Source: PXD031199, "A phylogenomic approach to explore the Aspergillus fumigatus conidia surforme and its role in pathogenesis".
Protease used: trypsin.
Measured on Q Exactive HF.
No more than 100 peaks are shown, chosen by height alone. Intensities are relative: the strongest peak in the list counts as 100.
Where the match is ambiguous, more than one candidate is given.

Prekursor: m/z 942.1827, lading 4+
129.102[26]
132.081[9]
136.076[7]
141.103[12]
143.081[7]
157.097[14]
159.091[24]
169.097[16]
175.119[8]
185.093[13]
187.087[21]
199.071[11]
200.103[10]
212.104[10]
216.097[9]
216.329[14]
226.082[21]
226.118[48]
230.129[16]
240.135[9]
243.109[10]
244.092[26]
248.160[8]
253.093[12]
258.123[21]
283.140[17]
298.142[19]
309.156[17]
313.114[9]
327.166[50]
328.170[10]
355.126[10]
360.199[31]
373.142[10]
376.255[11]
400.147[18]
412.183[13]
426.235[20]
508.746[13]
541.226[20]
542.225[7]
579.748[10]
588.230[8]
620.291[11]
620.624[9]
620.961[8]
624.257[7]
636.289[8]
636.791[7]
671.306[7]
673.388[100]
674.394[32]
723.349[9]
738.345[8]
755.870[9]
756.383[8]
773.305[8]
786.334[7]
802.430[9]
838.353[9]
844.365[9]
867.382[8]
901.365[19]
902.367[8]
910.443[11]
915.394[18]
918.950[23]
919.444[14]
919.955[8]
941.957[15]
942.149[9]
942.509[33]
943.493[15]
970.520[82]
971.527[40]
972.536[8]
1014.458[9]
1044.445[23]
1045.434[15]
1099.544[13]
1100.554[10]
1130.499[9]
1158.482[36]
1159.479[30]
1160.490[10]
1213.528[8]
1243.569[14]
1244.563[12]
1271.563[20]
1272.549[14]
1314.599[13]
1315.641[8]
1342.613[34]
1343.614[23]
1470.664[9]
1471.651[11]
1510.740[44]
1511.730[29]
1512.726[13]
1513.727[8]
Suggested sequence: AWDDERAAENLAQNESEPQTPANEEPAEPAEKTK (99%)
Modifications: none
Elemental formula: C157H241N45O63
Calculated mass: 3764.7038 Da
Precursor mass error: -0.6 ppm
Intensity explained: 60%
Cleavages seen: 16 of 33
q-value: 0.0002
Neutral mass: 3764.702 Da
Assignments: 129.102 [y1-H2O] | 159.091 [immonium W] | 230.129 [a2] | 248.160 [y2] | 258.123 [b2] | 283.140 [PAN internal] | 298.142 [EPA internal] | 309.156 [PQT-H2O internal] | 327.166 [PQT internal] | 328.170 [PQT internal M+1] | 376.255 [y3] | 412.183 [PANE internal] | 426.235 [PAEK internal] | 541.226 [PANEE internal] | 542.225 [PANEE internal M+1] | 579.748 [b10++] | 636.289 [b11++] | 636.791 [b11++ M+1] | 673.388 [y6] | 674.394 [y6 M+1] | 755.870 [y14++] | 802.430 [y7] | 844.365 [b7] | 910.443 [y17-NH3++] | 915.394 [b8] | 918.950 [y17++] | 919.444 [y17++ M+1] | 970.520 [y9] | 971.527 [y9 M+1] | 972.536 [y9 M+2] | 1044.445 [b9] | 1099.544 [y10] | 1100.554 [y10 M+1] | 1158.482 [b10] | 1159.479 [b10 M+1] | 1160.490 [b10 M+2] | 1243.569 [a11] | 1244.563 [a11 M+1] | 1271.563 [b11] | 1314.599 [a12] | 1342.613 [b12] | 1343.614 [b12 M+1] | 1470.664 [b13] | 1510.740 [y14] | 1511.730 [y14 M+1] | 1512.726 [y14 M+2] | 1513.727 [y14 M+3]